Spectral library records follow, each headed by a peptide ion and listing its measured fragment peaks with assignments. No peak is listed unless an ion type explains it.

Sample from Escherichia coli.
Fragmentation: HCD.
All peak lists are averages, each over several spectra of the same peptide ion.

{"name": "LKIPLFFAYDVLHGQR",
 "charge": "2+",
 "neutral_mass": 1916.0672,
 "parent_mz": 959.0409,
 "moz": [136.077, 175.120, 242.188, 337.262, 355.273, 358.215, 360.200, 497.262, 505.283, 576.319, 610.348, 676.846, 709.416, 781.914, 824.441, 838.456, 987.508, 1058.546, 1205.615, 1352.683, 1465.772, 1545.802, 1562.825, 1675.900],
 "ab": [9, 13, 53, 12, 47, 18, 16, 14, 6, 7, 12, 12, 20, 48, 15, 15, 26, 31, 39, 27, 10, 6, 100, 6],
 "assignment": ["imm. Y", "y1+", "b2+", "b3-H2O+", "b3+", "PLF internal", "y3+", "y4+", "PLFF internal", "PLFFA internal", "y5+", "y11++", "y6+", "y13++", "y7+", "y14++", "y8+", "y9+", "y10+", "y11+", "y12+", "y13-NH3+", "y13+", "y14+"]}
How sure: confident, 99%